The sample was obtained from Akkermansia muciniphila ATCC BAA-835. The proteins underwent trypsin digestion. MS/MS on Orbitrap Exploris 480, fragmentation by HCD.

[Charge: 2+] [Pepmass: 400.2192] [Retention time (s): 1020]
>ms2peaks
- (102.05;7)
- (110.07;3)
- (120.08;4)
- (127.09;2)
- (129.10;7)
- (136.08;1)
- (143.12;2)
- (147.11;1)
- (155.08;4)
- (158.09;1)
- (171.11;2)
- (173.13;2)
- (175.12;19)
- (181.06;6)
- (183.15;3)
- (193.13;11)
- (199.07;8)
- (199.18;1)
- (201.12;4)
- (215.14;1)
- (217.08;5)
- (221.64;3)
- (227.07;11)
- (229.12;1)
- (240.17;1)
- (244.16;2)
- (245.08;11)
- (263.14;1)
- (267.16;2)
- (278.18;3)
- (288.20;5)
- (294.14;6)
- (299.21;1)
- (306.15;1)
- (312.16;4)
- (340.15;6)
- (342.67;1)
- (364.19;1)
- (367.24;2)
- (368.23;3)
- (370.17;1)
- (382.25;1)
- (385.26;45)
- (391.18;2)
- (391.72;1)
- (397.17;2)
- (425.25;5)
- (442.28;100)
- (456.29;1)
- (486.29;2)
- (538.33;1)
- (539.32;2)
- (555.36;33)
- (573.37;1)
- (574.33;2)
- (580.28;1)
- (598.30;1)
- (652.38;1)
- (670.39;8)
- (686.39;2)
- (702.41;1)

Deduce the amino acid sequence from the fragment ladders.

Precursor at m/z 400.2192 and 2+, hence neutral mass 798.424 Da.

y-ion ladder, read starting at the C-terminus, from H2O plus a proton (19.018):
y1 175.12: +156.10 = R
y2 288.20: +113.08 = L/I
y3 385.26: +97.06 = P
y4 442.28: +57.02 = G
y5 555.36: +113.08 = L/I
y6 670.39: +115.03 = D
Step from the last y ion to MH+: 129.04 = E

This spectrum was matched to EDLGPIR, which has a computed mass of 798.424 Da. The ladders do not distinguish L from I.

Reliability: 0.99
Explained peaks:
175.12	y1
288.20	y2
385.26	y3
442.28	y4
221.64	y4++
555.36	y5
278.18	y5++
670.39	y6
245.08	b2
158.09	y1-NH3
367.24	y3-H2O
368.23	y3-NH3
425.25	y4-NH3
538.33	y5-NH3
227.07	b2-H2O
340.15	b3-H2O
397.17	b4-H2O
102.05	a1
217.08	a2
127.09	GP-CO internal
143.12	LG-CO internal
155.08	GP internal
171.11	LG internal
201.12	DL-CO internal
229.12	DL internal